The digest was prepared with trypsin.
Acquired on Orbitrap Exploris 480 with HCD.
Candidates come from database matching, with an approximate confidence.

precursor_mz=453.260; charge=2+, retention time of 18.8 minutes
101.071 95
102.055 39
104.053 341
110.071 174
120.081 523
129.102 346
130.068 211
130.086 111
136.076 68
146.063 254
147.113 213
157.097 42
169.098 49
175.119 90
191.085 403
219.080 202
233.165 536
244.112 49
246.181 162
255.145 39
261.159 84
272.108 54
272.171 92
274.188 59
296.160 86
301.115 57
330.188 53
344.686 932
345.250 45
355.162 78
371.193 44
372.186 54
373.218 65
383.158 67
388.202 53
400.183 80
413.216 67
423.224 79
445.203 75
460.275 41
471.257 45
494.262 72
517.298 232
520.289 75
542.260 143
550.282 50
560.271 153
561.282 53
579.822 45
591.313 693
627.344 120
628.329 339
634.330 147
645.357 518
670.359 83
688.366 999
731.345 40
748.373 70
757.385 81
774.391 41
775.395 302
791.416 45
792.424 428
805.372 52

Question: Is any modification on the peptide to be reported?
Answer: No modifications to list.

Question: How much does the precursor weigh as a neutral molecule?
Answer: Computed: 904.505 Da. Method: (m/z − 1.00728) × 2.

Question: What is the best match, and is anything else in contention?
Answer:
- LFQGDVVK	99%

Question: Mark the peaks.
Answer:
y1+ +K 147.11
y2+ +V 246.18
y3+ +V 345.25
y4+ +D 460.28
y5+ +G 517.30
y6+ +Q 645.36
y7+ +F 792.42
b2+ +LF 261.16
y1-H2O+ 129.10
y1-NH3+ 130.09
y6-H2O+ 627.34
y6-NH3+ 628.33
y7-NH3+ 775.40
y7-NH3++ 388.20
a2+ 233.17
QGD internal 301.12
GDVV internal 371.19
QGDV internal 400.18
immonium Q 101.07
immonium F 120.08
Probable second peptide in the scan: MSPPAFEK (2+), giving b2+ 219.08, y3+ 423.22, y4+ 494.26, y5+ 591.31, y6+ 688.37